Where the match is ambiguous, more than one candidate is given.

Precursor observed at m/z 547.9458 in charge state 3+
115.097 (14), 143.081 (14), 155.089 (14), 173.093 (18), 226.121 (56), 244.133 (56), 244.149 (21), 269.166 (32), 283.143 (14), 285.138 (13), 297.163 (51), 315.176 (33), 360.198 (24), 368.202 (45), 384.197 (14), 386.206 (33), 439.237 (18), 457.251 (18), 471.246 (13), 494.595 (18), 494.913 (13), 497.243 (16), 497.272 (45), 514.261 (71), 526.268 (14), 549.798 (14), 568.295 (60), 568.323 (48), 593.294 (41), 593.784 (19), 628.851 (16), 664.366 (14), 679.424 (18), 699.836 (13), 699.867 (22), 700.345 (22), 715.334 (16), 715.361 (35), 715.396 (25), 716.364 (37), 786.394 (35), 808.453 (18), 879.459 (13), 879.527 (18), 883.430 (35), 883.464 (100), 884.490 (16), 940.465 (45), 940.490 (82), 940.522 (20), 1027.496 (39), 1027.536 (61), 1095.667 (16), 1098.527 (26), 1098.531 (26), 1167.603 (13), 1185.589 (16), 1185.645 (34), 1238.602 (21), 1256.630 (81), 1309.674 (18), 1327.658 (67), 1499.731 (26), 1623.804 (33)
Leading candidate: AATAAASASGPAFAHNAR
How sure: very high, 99%
Bond coverage: 14 of 17
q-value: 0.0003
Neutral mass: 1640.816 Da
Fragment assignments: b2 at 143.081, int AT at 173.093, b3-H2O at 226.121, b3 at 244.133, b4-H2O at 297.163, b4 at 315.176, y3 at 360.198, b5-H2O at 368.202, b5 at 386.206, b6-H2O at 439.237, b6 at 457.251, y4 at 497.272, y10++ at 514.261, b7-H2O at 526.268, y5 at 568.295, y12++ at 593.294, y15++ at 699.836, y6 at 715.361, y7 at 786.394, y8 at 883.464, y9 at 940.465, y10 at 1027.496, y11 at 1098.531, y12-H2O at 1167.603, y12 at 1185.589, y13-H2O at 1238.602, y13 at 1256.630, y14-H2O at 1309.674, y14 at 1327.658, y16 at 1499.731

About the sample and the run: The study's record names Arabidopsis thaliana and Zea mays. The peptides come from proteins digested with trypsin. Spectra were acquired on TripleTOF 5600.